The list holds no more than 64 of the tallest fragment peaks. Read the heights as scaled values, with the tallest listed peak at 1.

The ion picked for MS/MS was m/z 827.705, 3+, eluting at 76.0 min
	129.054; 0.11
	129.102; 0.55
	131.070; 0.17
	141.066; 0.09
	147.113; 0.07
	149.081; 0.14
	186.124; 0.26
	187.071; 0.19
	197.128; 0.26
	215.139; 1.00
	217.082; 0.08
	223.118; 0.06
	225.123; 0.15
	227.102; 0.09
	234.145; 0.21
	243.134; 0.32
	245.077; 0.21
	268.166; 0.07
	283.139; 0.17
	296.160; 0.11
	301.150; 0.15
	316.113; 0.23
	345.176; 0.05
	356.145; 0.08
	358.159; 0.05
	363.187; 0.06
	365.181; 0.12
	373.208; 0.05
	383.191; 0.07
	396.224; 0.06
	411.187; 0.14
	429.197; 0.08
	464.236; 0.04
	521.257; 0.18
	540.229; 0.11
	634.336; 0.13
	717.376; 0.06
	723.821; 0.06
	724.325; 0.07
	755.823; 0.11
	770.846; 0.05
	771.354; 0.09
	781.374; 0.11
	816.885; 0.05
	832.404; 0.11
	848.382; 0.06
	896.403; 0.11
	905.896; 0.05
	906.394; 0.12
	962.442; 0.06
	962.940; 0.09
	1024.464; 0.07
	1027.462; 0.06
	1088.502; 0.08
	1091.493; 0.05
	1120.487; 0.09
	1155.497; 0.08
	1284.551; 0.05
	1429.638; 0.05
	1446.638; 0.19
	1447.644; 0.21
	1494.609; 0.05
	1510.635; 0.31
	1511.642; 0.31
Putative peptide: ELADELDGKPEEMQDM(ox)LGTESK, 99%
Monoisotopic mass: 2480.0935 Da
Matched intensity: 76%
Bond coverage: 17 of 21
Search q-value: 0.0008
Measured neutral mass: 2480.093 Da
Order not fixed by the main ion series: E1-L2, A3-D4, G8-K9, P10-E11
Ion assignments:
147.113	y(1) +K
234.145	y(2) +S
363.187	y(3) +E
464.236	y(4) +T
521.257	y(5) +G
634.336	y(6) +L
781.374	y(7) +M(ox)
896.403	y(8) +D
1024.464	y(9) +Q
1155.497	y(10) +M
1284.551	y(11) +E
1510.635	y(13) +PE
755.823	y(13)(2+)
848.382	y(15)(2+) +GK
905.896	y(16)(2+) +D
962.442	y(17)(2+) +L
243.134	b(2) +EL
429.197	b(4) +AD
129.102	y(1)-H2O
345.176	y(3)-H2O
717.376	y(7)-CH4SO
832.404	y(8)-CH4SO
1446.638	y(13)-CH4SO
723.821	y(13)-CH4SO(2+)
225.123	b(2)-H2O
296.160	b(3)-H2O
411.187	b(4)-H2O
540.229	b(5)-H2O
215.139	a(2)
186.124	internal GK
187.071	internal AD
217.082	internal ES
227.102	internal PE
245.077	internal DE
301.150	internal DGK
316.113	internal ADE
356.145	internal PEE
358.159	internal DEL
724.325	y(13)-CH4SO(2+) 13C
962.940	y(17)(2+) 13C
1447.644	y(13)-CH4SO 13C
1511.642	y(13) 13C

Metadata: Material from Marchantia polymorpha was analysed. Proteolytic enzyme: trypsin. Precursors were fragmented using HCD; instrument: Orbitrap Exploris 480.